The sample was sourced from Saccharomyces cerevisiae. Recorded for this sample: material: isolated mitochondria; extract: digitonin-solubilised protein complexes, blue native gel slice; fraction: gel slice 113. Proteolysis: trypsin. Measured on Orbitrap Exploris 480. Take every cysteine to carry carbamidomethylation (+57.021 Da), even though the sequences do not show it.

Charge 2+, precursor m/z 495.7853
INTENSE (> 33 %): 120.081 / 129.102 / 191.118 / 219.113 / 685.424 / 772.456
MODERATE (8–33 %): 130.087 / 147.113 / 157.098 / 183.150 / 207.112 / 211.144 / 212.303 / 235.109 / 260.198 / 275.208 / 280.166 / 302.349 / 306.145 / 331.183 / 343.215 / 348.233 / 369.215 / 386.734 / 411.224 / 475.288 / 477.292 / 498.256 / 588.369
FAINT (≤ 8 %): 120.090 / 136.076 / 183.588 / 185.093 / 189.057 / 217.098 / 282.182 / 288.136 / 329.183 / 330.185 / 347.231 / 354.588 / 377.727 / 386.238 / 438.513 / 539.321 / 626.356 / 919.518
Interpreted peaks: 147.113 [y1+]; 275.208 [y2+]; 475.288 [y4+]; 588.369 [y5+]; 685.424 [y6+]; 343.215 [y6++]; 772.456 [y7+]; 386.734 [y7++]; 919.518 [y8+]; 219.113 [b2+]; 306.145 [b3+]; 129.102 [y1-H2O+]; 130.087 [y1-NH3+]; 386.238 [y3-H2O+]; 377.727 [y7-H2O++]; 288.136 [b3-H2O+]; 191.118 [a2+]; 157.098 [internal SP-CO]; 183.150 [internal PL-CO]; 185.093 [internal SP]; 207.112 [internal FS-CO]; 211.144 [internal PL]; 217.098 [internal FS-H2O]; 235.109 [internal FS]; 282.182 [internal PLA]; 329.183 [internal AEK]; 369.215 [internal SPLA]; 411.224 [internal PLAE]; 539.321 [internal PLAEK]; 120.081 [Imm-F]
Call: AFSPLAEKK, probability 99%
Modifications: none | Chemical formula: C46H75N11O13 | Matched intensity: 81% | Bond coverage: 7 of 8 | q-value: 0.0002 | Protein match: Mitochondrial distribution and morphology protein 38 (MDM38, Q08179) | Protein positions: 370-378 | Taxon: Saccharomyces cerevisiae | Measured neutral mass: 989.556 Da | Order not shown by the fragments: A6-E7